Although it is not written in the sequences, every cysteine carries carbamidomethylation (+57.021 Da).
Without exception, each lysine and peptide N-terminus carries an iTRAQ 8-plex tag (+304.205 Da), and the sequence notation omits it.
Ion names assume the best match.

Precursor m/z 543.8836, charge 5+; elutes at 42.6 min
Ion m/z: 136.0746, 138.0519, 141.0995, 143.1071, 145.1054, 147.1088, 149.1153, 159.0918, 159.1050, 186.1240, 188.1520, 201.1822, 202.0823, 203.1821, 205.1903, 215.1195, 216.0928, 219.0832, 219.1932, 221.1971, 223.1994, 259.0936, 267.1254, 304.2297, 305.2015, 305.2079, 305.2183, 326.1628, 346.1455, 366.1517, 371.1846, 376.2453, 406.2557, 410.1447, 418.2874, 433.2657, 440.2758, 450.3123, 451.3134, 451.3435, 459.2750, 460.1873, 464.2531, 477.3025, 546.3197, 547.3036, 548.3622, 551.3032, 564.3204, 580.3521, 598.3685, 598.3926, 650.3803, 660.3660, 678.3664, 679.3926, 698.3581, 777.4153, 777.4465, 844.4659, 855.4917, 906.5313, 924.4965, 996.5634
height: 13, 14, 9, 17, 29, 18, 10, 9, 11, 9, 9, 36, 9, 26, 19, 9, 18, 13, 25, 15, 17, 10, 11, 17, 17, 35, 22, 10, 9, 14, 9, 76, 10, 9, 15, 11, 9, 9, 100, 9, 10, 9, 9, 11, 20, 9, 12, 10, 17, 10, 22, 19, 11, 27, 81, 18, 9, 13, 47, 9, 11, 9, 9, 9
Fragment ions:
ion	m/z
cleaved tag	305.2079
b1	376.2453
y1	451.3134
b2-H2O	459.2750
b2	477.3025
b3-H2O	546.3197
b3	564.3204
y2	598.3926
b4-H2O	660.3660
b4	678.3664
b5	777.4465
y4	855.4917
b6	924.4965
Best candidate: ATSNVFAM[Oxidation]FDQSQIQEFK
Assignment confidence: secure, 99%
Other contenders: none close
Modified residues: oxidation on M8 | Chemical formula: C107[13C]14H187N29[15N]2O37S | Calculated monoisotopic mass: 2714.3835 Da | Measured neutral mass: 2714.382 Da

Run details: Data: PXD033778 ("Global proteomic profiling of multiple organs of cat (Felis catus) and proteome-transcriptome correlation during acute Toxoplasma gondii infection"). Species of origin: Felis catus. Sample details: time: 7 days post-infection. The protease used was trypsin. Measurements were performed with TripleTOF 5600 as the instrument.